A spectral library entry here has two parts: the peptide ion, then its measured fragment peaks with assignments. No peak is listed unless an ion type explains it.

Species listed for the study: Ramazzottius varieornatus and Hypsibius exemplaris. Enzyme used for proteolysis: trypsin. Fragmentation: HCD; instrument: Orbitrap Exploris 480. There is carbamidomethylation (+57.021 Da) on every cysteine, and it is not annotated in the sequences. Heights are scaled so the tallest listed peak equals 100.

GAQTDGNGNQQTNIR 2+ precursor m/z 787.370
175.119[60] (y1);212.102[16] (int. QT-H2O);229.129[11] (a3);230.114[10] (int. QT);257.125[42] (b3);
288.203[27] (y2);340.165[10] (b4-H2O);358.171[16] (b4);402.248[35] (y3);455.190[9] (b5-H2O);
473.194[11] (b5);503.290[48] (y4);631.357[41] (y5);714.335[23] (y13-H2O++);714.832[31] (y13-NH3++);
742.394[10] (y6-NH3);759.417[36] (y6);778.868[11] (parent-NH3++);873.456[30] (y7);913.451[16] (y8-NH3);
930.481[86] (y8);1044.520[29] (y9);1084.520[25] (y10-NH3);1101.538[100] (y10);1199.545[21] (y11-NH3);
1216.566[72] (y11);1300.583[25] (y12-NH3);1317.618[59] (y12);1318.616[70] (y12 M+1)
ID confidence: confident